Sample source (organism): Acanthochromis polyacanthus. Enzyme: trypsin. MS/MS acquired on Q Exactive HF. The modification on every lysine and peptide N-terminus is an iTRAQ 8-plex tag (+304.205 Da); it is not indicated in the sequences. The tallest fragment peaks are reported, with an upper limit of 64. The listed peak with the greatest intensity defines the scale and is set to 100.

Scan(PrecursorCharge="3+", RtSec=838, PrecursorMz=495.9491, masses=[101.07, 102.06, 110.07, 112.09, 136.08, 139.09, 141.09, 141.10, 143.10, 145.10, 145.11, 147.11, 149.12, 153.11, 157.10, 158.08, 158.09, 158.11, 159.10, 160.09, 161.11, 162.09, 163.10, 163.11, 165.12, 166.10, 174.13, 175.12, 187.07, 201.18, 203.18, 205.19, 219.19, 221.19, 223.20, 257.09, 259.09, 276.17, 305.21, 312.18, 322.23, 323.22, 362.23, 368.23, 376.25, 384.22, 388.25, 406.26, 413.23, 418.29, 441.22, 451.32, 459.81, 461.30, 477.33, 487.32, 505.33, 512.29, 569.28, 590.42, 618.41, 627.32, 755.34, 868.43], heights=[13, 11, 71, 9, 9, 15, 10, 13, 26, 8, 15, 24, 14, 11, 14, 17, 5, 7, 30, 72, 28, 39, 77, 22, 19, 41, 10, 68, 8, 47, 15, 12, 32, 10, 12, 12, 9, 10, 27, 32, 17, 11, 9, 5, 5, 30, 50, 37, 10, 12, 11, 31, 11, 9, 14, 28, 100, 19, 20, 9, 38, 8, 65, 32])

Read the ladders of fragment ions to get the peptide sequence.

With a charge of 3+, the precursor at m/z 495.9491 amounts to 1484.825 Da as a neutral molecule.

y ions, from the C-terminus, starting at water plus a proton (19.018):
y1 175.12: +156.10 = R
y2 312.18: +137.06 = H
y3 441.22: +129.04 = E
y4 569.28: +128.06 = Q
y ion 755.34: +186.06 = a gap that could be W, or A + D, or E + G
y ion 868.43: +113.09 = L/I
From: last y ion; to: whole peptide (MH+); difference: 617.40 = a gap, not read here

The b ladder begins at 1.007 (a proton) and is read from the N-terminus:
b1 406.26: +405.25 = T with the terminal +304.21
b2 505.33: +99.07 = V
b3 618.41: +113.08 = L/I

Partial sequence: TVLL[gap 186.06]QEHR. Mass does not tell L from I, so L stands for either.

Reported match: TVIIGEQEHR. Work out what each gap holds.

GE weighs 186.064, for the gap of 186.06.
Whole peptide: calculated 1484.825 Da, measured 1484.825.

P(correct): 99%
Peak annotations:
175.12: y1
312.18: y2
441.22: y3
569.28: y4
755.34: y6
868.43: y7
406.26: b1
505.33: b2
618.41: b3
158.09: y1-NH3
487.32: b2-H2O
477.33: a2
590.42: a3
101.07: Imm-Q
102.06: Imm-E
110.07: Imm-H
112.09: Imm-R-NH3
305.21: whole tag